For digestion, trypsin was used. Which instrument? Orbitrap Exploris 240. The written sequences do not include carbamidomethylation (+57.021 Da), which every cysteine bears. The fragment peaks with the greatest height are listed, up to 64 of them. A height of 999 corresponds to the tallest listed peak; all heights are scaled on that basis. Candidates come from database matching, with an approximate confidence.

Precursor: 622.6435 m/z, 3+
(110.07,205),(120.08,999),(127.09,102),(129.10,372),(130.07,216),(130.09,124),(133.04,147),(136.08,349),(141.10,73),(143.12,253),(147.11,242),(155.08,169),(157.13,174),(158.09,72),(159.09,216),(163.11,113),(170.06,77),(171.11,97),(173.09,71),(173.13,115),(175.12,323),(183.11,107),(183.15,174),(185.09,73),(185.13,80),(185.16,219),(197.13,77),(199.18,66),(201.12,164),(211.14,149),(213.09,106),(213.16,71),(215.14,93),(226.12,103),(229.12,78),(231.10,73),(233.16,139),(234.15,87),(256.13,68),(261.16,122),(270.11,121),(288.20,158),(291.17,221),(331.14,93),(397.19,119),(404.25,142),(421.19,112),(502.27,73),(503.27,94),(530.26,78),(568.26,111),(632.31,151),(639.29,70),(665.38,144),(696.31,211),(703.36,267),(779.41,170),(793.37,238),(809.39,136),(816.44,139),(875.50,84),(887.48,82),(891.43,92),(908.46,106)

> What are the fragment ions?
120.08 is imm F, 127.09 is a2, 129.10 is y1-H2O, 130.09 is y1-NH3, 147.11 is y1, 155.08 is b2, 234.15 is y2, 270.11 is b3, 291.17 is y3, 404.25 is y4, 502.27 is a5, 530.26 is b5, 779.41 is y8, 908.46 is y9

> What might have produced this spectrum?
1. GPDFLVTEVENGGFLGSK	fairly confident, 90%

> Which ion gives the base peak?
Ion: imm F. m/z: 120.08. Corresponds to the immonium ion of phenylalanine.

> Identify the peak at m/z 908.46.
Ion y9 is the peak at m/z 908.46: the last 9 residues (ENGGFLGSK), charge 1+.